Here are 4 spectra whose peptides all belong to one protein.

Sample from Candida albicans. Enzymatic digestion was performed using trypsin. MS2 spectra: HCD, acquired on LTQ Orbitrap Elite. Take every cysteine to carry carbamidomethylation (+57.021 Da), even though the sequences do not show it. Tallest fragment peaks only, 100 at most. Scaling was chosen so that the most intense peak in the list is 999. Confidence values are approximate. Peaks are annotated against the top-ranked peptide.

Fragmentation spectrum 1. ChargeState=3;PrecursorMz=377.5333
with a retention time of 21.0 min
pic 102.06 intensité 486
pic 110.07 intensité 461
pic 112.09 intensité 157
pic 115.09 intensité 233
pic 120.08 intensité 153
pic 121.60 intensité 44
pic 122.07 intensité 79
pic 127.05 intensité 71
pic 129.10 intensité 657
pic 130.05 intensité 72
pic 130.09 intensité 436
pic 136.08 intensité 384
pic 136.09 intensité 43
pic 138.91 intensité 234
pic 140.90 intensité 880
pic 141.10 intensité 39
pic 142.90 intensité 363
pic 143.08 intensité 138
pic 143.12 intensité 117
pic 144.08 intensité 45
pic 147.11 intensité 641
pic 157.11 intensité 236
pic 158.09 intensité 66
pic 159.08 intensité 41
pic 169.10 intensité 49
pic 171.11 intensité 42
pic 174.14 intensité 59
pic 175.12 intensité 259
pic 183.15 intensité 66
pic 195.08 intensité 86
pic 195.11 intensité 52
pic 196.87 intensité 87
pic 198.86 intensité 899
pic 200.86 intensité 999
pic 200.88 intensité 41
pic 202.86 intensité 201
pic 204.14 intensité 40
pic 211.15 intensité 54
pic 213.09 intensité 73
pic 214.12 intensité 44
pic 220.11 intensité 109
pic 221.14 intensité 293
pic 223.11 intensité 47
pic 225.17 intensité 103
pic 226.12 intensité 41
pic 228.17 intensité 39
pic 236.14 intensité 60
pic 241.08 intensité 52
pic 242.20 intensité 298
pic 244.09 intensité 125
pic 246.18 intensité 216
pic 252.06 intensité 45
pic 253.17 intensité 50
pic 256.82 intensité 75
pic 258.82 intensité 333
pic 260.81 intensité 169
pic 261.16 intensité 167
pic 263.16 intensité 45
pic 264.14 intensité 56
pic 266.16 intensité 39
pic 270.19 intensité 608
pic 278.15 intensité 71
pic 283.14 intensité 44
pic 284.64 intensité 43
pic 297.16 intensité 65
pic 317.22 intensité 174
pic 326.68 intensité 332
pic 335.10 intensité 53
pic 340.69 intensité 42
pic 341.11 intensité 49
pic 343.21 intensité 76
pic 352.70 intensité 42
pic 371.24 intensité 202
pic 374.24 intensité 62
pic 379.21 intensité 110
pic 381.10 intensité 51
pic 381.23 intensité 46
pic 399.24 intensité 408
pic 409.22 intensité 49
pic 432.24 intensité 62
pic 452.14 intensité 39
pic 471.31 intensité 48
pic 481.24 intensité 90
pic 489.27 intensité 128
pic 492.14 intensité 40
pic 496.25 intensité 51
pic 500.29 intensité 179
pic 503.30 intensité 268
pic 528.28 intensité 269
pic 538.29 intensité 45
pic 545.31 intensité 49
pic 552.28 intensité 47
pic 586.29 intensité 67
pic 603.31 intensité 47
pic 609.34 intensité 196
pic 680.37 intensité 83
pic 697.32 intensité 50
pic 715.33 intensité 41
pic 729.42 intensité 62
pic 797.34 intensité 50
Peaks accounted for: [(102.06, "imm(E)"), (112.09, "imm(R-NH3)"), (129.10, "y1-H2O+"), (130.09, "y1-NH3+"), (147.11, "y1+"), (228.17, "y2-H2O+"), (242.20, "a2+"), (244.09, "internal GDA"), (246.18, "y2+"), (253.17, "b2-NH3+"), (270.19, "b2+"), (317.22, "y3+"), (371.24, "a3+"), (381.23, "b3-H2O+"), (399.24, "b3+"), (432.24, "y4+"), (489.27, "y5+"), (500.29, "a4+"), (528.28, "b4+"), (586.29, "y6-NH3+"), (603.31, "y6+"), (715.33, "y7-NH3+"), (797.34, "b7-NH3+")]
Rank 1: RLEENGDAVK - firm

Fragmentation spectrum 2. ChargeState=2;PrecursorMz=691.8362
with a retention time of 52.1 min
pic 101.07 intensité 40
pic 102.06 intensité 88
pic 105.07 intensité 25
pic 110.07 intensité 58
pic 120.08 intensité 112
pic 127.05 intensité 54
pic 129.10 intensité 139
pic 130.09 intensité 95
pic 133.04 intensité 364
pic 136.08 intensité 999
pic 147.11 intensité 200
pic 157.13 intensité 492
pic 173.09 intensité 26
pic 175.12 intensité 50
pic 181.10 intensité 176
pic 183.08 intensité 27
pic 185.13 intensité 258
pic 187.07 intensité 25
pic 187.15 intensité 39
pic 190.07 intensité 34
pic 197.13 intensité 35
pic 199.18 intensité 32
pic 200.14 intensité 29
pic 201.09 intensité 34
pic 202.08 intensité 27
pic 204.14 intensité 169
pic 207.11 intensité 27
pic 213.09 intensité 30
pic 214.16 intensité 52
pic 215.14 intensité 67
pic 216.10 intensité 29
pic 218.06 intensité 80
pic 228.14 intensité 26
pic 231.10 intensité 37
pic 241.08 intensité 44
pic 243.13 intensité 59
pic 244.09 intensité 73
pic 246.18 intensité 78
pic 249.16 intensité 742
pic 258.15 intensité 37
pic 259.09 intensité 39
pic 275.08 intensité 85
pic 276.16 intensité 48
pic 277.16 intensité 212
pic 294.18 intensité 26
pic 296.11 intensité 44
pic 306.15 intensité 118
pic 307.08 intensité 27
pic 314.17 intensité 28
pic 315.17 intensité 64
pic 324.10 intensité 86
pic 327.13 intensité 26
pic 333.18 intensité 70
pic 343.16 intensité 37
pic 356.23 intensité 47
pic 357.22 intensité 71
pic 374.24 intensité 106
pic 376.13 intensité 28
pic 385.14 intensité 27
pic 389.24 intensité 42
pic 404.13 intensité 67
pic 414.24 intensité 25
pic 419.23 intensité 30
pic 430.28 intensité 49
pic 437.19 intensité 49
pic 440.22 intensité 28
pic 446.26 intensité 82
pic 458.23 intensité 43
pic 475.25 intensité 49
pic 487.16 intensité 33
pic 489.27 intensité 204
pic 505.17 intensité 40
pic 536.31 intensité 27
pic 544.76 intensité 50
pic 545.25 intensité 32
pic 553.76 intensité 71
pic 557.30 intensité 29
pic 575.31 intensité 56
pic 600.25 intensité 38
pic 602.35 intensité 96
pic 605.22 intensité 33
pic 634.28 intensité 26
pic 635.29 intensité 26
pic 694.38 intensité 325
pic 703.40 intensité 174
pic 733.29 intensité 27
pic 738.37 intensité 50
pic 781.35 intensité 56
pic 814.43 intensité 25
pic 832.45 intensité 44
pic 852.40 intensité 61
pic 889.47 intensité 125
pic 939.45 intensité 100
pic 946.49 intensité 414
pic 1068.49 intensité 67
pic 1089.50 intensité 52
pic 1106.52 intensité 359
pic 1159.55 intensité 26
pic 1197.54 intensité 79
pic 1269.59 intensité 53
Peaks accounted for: [(101.07, "imm(Q)"), (102.06, "imm(E)"), (129.10, "y1-H2O+"), (130.09, "y1-NH3+"), (133.04, "imm(C(cam))"), (136.08, "imm(Y)"), (147.11, "y1+"), (187.07, "internal GE"), (187.15, "internal TI-CO"), (190.07, "internal CG-CO"), (197.13, "internal TI-H2O"), (200.14, "internal QV-CO"), (213.09, "internal ET-H2O"), (215.14, "internal TI"), (216.10, "internal DQ-CO"), (218.06, "internal CG"), (228.14, "internal QV"), (231.10, "internal ET"), (244.09, "internal DQ"), (246.18, "y2+"), (249.16, "a2+"), (275.08, "internal CGG"), (277.16, "b2+"), (296.11, "internal YC-CO"), (324.10, "internal YC"), (343.16, "internal DQV"), (356.23, "y3-H2O+"), (357.22, "y3-NH3+"), (374.24, "y3+"), (404.13, "internal CGGE"), (437.19, "b3+"), (458.23, "internal TIDQ"), (489.27, "y4+"), (544.76, "y10-H2O++"), (545.25, "y10-NH3++"), (553.76, "y10++"), (602.35, "y5+"), (635.29, "y11++"), (703.40, "y6+"), (814.43, "y7-H2O+"), (832.45, "y7+"), (889.47, "y8+"), (946.49, "y9+"), (1089.50, "y10-NH3+"), (1106.52, "y10+"), (1269.59, "y11+")]
Rank 1: IYCGGETIDQVK - firm
Probably co-isolated: ALEESNYELEGK/2 at m/z 691.33, with b2+ 185.13, y2+ 204.14, b3+ 314.17, y3+ 333.18, y4+ 446.26, y5+ 575.31, y6+ 738.37, y8+ 939.45, y9+ 1068.49, y10+ 1197.54

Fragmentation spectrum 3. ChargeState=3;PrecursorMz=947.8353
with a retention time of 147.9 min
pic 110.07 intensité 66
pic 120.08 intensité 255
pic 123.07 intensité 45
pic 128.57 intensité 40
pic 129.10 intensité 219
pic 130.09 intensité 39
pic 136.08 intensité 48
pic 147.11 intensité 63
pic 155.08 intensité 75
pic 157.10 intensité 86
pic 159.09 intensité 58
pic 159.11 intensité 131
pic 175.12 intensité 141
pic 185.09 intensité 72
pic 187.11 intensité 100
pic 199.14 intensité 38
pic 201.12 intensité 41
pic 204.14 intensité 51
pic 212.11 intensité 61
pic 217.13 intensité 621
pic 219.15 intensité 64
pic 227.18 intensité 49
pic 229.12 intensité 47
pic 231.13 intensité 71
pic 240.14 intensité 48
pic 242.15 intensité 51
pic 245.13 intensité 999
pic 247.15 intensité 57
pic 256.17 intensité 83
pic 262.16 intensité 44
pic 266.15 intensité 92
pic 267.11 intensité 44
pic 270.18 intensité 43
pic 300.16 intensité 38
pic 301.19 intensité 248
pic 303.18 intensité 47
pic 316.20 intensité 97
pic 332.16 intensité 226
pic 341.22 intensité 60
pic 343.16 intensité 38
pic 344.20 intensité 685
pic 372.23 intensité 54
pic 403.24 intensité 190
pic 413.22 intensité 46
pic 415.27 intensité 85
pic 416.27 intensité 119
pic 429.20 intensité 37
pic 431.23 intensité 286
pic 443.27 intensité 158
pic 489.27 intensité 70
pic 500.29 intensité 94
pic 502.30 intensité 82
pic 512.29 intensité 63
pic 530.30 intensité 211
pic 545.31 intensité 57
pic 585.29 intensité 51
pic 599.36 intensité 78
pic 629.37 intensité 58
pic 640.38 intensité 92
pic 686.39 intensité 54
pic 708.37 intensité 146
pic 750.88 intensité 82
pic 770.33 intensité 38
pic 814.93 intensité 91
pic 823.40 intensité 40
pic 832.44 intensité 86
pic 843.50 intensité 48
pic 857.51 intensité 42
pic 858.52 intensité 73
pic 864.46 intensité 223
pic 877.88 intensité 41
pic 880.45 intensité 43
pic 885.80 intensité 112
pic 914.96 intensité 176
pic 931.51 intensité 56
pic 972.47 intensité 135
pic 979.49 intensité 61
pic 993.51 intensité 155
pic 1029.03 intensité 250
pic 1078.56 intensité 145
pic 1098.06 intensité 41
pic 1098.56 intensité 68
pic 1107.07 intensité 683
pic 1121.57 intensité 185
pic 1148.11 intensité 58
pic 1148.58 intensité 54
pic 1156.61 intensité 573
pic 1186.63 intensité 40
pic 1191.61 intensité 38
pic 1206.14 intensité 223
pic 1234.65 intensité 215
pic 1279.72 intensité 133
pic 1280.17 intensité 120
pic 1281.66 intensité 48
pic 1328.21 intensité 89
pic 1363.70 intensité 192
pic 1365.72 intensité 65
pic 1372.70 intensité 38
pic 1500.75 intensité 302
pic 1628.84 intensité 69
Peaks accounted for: [(110.07, "imm(H)"), (120.08, "imm(F)"), (129.10, "internal VG-CO"), (136.08, "imm(Y)"), (157.10, "internal VG"), (159.11, "a2+"), (175.12, "y1+"), (185.09, "internal SP"), (187.11, "b2+"), (199.14, "internal VV"), (201.12, "internal ID-CO"), (217.13, "internal PF-CO"), (219.15, "internal FV-CO"), (229.12, "internal ID"), (242.15, "internal LQ"), (245.13, "internal PF"), (247.15, "internal FV"), (256.17, "a3+"), (266.15, "b3-H2O+"), (267.11, "internal HE"), (270.18, "internal GVI"), (300.16, "internal IDA"), (303.18, "y2+"), (332.16, "internal SPF"), (344.20, "internal PFV"), (403.24, "a4+"), (413.22, "b4-H2O+"), (416.27, "y3+"), (429.20, "internal IDAE"), (431.23, "b4+"), (443.27, "internal PFVV"), (500.29, "internal PFVVG"), (502.30, "a5+"), (512.29, "b5-H2O+"), (530.30, "b5+"), (545.31, "y4+"), (599.36, "internal PFVVGV"), (629.37, "b6+"), (686.39, "b7+"), (708.37, "y5+"), (750.88, "y12++"), (814.93, "y13++"), (864.46, "y7+"), (885.80, "y23+++"), (914.96, "y15++"), (993.51, "y8+"), (1029.03, "y17++"), (1078.56, "y18++"), (1098.06, "y19-H2O++"), (1098.56, "y19-NH3++"), (1107.07, "y19++"), (1121.57, "y9+"), (1156.61, "y20++"), (1206.14, "y21++"), (1234.65, "y10+"), (1328.21, "y23++"), (1363.70, "y11+"), (1500.75, "y12+"), (1628.84, "y13+")]
Rank 1: VSPFVVGVIDAEKHELQEGVYELQR - firm

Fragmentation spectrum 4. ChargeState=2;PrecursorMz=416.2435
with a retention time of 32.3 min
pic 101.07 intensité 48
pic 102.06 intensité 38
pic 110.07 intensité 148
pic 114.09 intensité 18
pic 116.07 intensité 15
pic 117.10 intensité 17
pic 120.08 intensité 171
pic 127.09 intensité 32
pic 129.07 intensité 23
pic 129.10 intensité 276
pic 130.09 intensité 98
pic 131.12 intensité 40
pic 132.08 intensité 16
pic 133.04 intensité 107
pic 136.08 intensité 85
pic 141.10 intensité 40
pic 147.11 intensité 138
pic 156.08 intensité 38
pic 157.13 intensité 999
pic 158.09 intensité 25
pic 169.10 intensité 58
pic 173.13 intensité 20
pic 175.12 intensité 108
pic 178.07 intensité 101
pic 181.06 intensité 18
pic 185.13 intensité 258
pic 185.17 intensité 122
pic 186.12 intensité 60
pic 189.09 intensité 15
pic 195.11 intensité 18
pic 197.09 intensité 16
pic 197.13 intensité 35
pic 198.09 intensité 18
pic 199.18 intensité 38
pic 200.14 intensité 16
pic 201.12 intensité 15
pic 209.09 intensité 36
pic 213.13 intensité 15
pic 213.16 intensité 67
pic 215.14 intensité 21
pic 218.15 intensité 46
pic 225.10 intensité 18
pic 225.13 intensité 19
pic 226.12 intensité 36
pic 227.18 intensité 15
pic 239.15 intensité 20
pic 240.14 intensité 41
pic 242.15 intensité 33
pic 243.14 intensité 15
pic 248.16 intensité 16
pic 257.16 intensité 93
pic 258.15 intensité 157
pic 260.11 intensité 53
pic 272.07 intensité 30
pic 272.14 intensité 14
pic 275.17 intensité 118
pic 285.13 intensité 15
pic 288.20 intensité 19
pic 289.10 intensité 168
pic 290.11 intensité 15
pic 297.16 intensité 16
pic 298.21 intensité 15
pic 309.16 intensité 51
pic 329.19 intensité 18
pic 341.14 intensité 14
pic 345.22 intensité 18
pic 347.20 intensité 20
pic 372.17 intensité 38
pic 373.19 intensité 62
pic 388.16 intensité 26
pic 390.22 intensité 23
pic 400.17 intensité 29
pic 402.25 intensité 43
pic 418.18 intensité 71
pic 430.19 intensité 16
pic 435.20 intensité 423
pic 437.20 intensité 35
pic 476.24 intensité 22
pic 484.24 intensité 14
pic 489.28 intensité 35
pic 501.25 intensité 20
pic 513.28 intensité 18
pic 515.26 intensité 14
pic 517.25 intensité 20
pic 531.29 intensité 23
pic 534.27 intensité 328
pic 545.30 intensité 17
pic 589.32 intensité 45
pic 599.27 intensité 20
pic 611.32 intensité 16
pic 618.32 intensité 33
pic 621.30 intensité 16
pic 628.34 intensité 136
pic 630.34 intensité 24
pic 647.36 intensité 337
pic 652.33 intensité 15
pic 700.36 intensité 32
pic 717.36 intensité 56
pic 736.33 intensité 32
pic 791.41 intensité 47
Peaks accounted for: [(101.07, "imm(Q)"), (129.10, "y1-H2O+"), (130.09, "y1-NH3+"), (133.04, "imm(C(cam))"), (147.11, "y1+"), (157.13, "a2+"), (185.13, "b2+"), (185.17, "internal IV-CO"), (199.18, "internal II-CO"), (213.16, "internal IV"), (227.18, "internal II"), (257.16, "y2-H2O+"), (258.15, "y2-NH3+"), (260.11, "internal VC"), (275.17, "y2+"), (289.10, "internal CQ"), (298.21, "b3+"), (373.19, "internal IVC"), (418.18, "y3-NH3+"), (435.20, "y3+"), (501.25, "internal IVCQ"), (517.25, "y4-NH3+"), (534.27, "y4+"), (647.36, "y5+")]
Rank 1: AIIVCQK - firm

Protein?
Proline dehydrogenase (PUT1, A0A1D8PNH4).

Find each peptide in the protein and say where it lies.
IYCGGETIDQVK (122-133), AIIVCQK (235-241), VSPFVVGVIDAEKHELQEGVYELQR (257-281), RLEENGDAVK (457-466).

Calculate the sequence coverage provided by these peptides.
Of 489 residues, they cover 54 (11%).